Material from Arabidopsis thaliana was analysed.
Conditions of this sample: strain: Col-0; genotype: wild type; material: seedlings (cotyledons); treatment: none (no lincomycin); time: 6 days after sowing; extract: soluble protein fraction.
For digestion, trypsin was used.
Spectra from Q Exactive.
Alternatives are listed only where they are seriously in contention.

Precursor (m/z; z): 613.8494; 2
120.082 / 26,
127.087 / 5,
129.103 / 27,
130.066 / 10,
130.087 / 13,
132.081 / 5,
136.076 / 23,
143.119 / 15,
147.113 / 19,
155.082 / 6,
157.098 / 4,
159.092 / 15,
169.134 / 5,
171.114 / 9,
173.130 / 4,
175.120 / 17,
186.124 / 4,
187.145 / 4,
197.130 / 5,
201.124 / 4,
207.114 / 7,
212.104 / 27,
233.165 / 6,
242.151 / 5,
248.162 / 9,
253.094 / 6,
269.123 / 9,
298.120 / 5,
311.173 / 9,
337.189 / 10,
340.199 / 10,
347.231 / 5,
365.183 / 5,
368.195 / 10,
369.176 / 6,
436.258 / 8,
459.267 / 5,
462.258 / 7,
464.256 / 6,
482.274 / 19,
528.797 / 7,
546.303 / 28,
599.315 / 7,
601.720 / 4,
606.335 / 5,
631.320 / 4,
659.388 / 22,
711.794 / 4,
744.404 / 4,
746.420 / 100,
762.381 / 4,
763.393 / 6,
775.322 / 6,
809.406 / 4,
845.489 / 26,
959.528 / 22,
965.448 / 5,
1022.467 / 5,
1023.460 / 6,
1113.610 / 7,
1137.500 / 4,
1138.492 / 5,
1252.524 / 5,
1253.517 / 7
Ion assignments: 175.120 y1 +R; 459.267 y4 +ANV; 546.303 y5 +S; 659.388 y6 +I; 746.420 y7 +S; 845.489 y8 +V; 959.528 y9 +N; 528.797 y10(2+) +P; 1113.610 y11 +G; 171.114 b2 +IG; 365.183 b4-NH3; 464.256 b5-NH3; 143.119 a2; 311.173 internal PNV; 368.195 internal GPNV
Proposed sequence: IGPNVSISANVR, probability 99%
Formula: C52H91N17O17
Neutral mass: 1225.684 Da